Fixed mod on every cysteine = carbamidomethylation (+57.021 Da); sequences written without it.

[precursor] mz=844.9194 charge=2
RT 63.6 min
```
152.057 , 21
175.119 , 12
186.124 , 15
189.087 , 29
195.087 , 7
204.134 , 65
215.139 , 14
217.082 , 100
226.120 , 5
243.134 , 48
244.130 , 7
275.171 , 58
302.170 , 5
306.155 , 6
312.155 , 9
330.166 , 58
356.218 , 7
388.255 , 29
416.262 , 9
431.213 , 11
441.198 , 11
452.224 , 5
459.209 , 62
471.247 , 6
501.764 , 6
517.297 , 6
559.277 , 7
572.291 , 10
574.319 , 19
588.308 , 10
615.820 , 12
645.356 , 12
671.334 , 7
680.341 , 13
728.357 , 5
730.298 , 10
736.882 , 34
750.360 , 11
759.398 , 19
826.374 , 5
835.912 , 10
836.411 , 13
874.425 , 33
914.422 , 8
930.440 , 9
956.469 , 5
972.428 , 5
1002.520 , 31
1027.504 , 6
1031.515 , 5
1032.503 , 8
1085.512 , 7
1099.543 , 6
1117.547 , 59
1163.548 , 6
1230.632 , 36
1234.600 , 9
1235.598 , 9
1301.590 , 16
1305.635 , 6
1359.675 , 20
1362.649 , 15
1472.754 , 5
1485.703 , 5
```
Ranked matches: {"SELEIDKDNAGELAGK": "very strong"}
Mods: none
Formula: C70H117N19O29
Mass error: -1.3 ppm
Explained intensity: 82%
Bond coverage: 13 of 15
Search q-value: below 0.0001
Protein: Taurine ABC transporter, periplasmic taurine-binding protein (tauA, Q5LVM6)
Species: Ruegeria pomeroyi
Peak assignments: 204.134 [y2 +GK] | 275.171 [y3 +A] | 388.255 [y4 +L] | 517.297 [y5 +E] | 574.319 [y6 +G] | 645.356 [y7 +A] | 759.398 [y8 +N] | 874.425 [y9 +D] | 1002.520 [y10 +K] | 501.764 [y10++] | 1117.547 [y11 +D] | 559.277 [y11++] | 1230.632 [y12 +I] | 615.820 [y12++] | 1359.675 [y13 +E] | 680.341 [y13++] | 1472.754 [y14 +L] | 736.882 [y14++] | 217.082 [b2 +SE] | 330.166 [b3 +L] | 459.209 [b4 +E] | 572.291 [b5 +I] | 930.440 [b8 +DKD] | 1301.590 [b12] | 1485.703 [b14 +LA] | 186.124 [y2-H2O] | 1099.543 [y11-H2O] | 671.334 [y13-H2O++] | 312.155 [b3-H2O] | 441.198 [b4-H2O] | 189.087 [a2] | 302.170 [a3] | 431.213 [a4] | 835.912 [precursor-H2O++] | 836.411 [precursor-NH3++] | 215.139 [internal EL-CO] | 243.134 [internal EL] | 244.130 [internal DK] | 356.218 [internal LEI] | 471.247 [internal LEID]

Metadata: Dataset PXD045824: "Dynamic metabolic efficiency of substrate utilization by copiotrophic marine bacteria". Organisms in this study: Alteromonas macleodii and Ruegeria pomeroyi DSS-3. Recorded for this sample: strain: DSS-3; material: cells; medium: glucose + acetate. Protease for the digest: trypsin. Instrument = Orbitrap Fusion.